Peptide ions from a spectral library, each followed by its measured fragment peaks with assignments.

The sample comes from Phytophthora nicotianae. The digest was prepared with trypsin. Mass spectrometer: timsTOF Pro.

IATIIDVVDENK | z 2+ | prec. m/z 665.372
261.152 2 y2
268.163 4 b3-H2O
286.181 13 b3
353.256 4
371.262 8
372.189 3 y3-H2O
381.256 6 b4-H2O
390.198 5 y3
399.266 5 b4
482.286 2
500.281 3
505.225 8 y4
512.333 4
556.805 5
581.351 3
588.267 5
595.345 10
599.810 3 y11-H2O^2
604.298 22 y5
607.328 3
609.349 4
613.355 3
627.371 9 b6
629.343 3
635.342 2
655.419 3
657.365 5
678.349 7
692.409 2
703.365 31 y6
708.435 3 b7-H2O
712.417 2
726.444 3 b7
743.403 2
772.366 3
791.442 5
799.523 8
802.489 14
818.395 98 y7
914.456 5 y8-NH3
915.561 2
917.475 5
919.490 7
931.478 100 y8
940.551 3 b9
993.469 14
1002.522 3
1020.545 8
1044.559 36 y9
1052.599 3
1084.573 2
1112.562 2
1127.596 8 y10-H2O
1130.654 4
1133.624 6
1135.628 2
1145.609 44 y10
1198.642 2 y11-H2O
1212.646 12
1216.650 15 y11
1221.582 4
1230.686 28
1311.716 43
1330.724 57
Confidence: confident, 99%

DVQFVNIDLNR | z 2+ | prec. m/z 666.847
240.099 8
243.143 17
283.128 6
330.183 12
343.163 17 b3
402.249 3 y3
406.196 10
426.176 11
436.676 14
462.240 11 a4
490.233 10 b4
517.275 39 y4
533.754 11
543.321 10
550.798 18 y9-H2O^2
559.807 17 y9^2
566.291 7
570.297 11
572.273 11 b5-NH3
589.334 9
590.296 16
608.653 17
619.236 14
624.114 10
630.365 9 y5
631.361 23
636.839 15
645.994 12
658.833 9
683.270 7
697.390 8
700.351 9
704.357 6
720.334 10
721.007 8
726.258 11
728.364 8
742.428 12
744.222 14
744.400 64 y6
746.410 3
755.377 18
805.371 22
820.423 8
831.514 7
838.440 9
843.476 33 y7
854.434 23
862.449 21
947.545 8
955.493 14
973.509 13 y8-NH3
975.436 8
987.482 11
990.537 100 y8
992.535 6
1027.526 9 b9-NH3
1049.563 10
1053.533 2
1094.609 18
1118.612 13 y9
1227.639 13
1322.823 2
1333.663 50
Confidence: confident, 99%